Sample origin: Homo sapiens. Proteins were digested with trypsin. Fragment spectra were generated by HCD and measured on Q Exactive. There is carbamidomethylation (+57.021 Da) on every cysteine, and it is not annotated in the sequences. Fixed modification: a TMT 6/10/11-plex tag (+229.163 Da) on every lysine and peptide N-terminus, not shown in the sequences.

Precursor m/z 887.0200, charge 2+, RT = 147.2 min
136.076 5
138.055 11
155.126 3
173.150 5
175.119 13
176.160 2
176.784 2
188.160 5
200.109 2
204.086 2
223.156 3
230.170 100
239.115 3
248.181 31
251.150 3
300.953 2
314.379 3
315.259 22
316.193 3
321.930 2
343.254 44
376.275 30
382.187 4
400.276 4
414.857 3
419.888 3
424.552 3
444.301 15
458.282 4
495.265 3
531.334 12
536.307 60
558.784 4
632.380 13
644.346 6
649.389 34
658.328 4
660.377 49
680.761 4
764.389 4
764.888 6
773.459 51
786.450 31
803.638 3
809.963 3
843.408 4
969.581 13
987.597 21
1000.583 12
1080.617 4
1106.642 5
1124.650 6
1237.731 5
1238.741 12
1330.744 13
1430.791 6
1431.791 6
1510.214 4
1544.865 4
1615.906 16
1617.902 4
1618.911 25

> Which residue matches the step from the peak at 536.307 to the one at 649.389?
A residue mass of 113.084, that of leucine or isoleucine (L/I), matches the observed gap of 113.082.

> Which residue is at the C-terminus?
Lysine, K.

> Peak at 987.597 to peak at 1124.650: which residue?
Gap: 137.053 | Match: histidine (H) | Residue mass: 137.059

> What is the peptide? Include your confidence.
LTSELITHICK
Chance of being right: 0.99

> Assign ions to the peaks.
mz,ion
223.156,internal-HI-CO
230.170,cleaved tag
239.115,internal-TH
251.150,internal-HI
315.259,a(1)
343.254,b(1)
376.275,y(1)
444.301,b(2)
531.334,b(3)
536.307,y(2)
632.380,a(4)
649.389,y(3)
660.377,b(4)
773.459,b(5)
786.450,y(4)
969.581,b(7)-H2O
987.597,b(7)
1000.583,y(6)
1106.642,b(8)-H2O
1124.650,b(8)
1237.731,b(9)
1430.791,y(10)
1431.791,y(10) 13C

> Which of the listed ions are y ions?
y1, y2, y3, y4, y6 and y10.

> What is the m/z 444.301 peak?
m/z 444.301 is assigned as b(2), that is, the first 2 residues (LT), charge 1+.

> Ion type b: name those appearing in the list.
b1, b2, b3, b4, b5, b7, b8 and b9.